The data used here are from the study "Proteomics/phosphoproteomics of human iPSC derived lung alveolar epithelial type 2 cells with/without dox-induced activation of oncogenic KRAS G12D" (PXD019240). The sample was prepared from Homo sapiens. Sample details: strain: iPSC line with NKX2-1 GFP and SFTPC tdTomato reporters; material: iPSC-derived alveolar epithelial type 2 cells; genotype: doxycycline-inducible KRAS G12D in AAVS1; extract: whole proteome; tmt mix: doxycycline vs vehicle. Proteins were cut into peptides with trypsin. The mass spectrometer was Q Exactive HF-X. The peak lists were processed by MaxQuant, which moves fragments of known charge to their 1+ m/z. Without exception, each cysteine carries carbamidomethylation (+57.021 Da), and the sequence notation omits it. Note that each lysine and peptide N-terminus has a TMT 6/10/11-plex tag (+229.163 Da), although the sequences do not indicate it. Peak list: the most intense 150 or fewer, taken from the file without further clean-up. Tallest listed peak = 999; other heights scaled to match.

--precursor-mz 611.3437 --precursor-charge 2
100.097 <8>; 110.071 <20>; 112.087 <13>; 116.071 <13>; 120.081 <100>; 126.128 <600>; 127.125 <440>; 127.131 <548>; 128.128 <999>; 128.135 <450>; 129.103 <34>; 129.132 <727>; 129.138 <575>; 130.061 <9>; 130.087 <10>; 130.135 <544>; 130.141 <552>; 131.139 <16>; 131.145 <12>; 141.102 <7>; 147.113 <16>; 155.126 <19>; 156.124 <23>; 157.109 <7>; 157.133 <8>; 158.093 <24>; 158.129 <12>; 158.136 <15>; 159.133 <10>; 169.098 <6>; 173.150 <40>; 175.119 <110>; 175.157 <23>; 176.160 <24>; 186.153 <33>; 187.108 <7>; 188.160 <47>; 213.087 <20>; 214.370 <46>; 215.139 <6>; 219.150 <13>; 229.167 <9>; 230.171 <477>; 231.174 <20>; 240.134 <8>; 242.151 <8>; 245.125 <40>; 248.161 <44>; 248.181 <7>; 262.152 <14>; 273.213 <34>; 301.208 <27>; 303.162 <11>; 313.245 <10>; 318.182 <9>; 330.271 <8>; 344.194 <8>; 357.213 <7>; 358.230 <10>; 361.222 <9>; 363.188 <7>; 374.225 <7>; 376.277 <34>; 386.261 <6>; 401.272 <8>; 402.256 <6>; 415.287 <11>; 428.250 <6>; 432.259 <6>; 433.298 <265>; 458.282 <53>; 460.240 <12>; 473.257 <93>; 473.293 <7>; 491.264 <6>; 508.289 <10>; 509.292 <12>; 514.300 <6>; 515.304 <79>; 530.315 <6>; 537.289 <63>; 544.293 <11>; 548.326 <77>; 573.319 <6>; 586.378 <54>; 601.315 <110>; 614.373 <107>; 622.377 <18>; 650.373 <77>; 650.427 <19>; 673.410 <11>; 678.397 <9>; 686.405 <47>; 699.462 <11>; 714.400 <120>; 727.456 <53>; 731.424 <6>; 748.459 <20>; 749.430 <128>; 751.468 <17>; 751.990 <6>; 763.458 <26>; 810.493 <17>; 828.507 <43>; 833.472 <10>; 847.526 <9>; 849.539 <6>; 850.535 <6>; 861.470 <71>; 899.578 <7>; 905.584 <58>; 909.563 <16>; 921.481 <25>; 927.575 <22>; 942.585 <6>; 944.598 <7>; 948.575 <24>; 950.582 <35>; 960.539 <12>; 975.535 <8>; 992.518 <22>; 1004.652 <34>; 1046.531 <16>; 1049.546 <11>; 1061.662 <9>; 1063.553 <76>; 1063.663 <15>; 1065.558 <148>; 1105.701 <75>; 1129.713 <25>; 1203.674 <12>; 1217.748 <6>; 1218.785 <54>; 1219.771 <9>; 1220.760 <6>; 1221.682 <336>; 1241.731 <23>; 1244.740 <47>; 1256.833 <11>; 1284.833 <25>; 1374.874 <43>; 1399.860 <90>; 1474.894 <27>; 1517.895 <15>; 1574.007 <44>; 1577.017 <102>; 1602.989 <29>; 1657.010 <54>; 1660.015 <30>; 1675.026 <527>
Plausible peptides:
#1 AGDAGIFVSR (0.99)
Cleavages seen: 9 of 9 | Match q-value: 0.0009 | Protein match: Protein scribble homolog (SCRIB, Q14160) | Protein's organism: Homo sapiens | Observed mass: 1220.673 Da | Residues whose order the peaks leave open: none
Fragment assignments: imm R-NH3 (112.087) | imm F (120.081) | reporter ion (126.128) | reporter ion (127.125) | reporter ion (127.131) | reporter ion (128.128) | reporter ion (128.135) | reporter ion (129.132) | reporter ion (129.138) | reporter ion (130.135) | reporter ion (130.141) | reporter ion (131.139) | reporter ion (131.145) | y1-H2O (157.109) | y1-NH3 (158.093) | y1 (175.119) | tag ion (230.171) | tag ion iso1 (231.174) | y2-NH3 (245.125) | y2 (262.152) | a1 (273.213) | b1 (301.208) | y3-NH3 (344.194) | b2 (358.230) | y3 (361.222) | b3 (473.257) | y4-NH3 (491.264) | y4 (508.289) | b4 (544.293) | a5 (573.319) | b5 (601.315) | y6 (678.397) | a6 (686.405) | b6 (714.400) | y7-H2O (731.424) | y7 (749.430) | a7 (833.472) | b7 (861.470) | y9 (921.481) | b8 (960.539) | precursor (1221.682)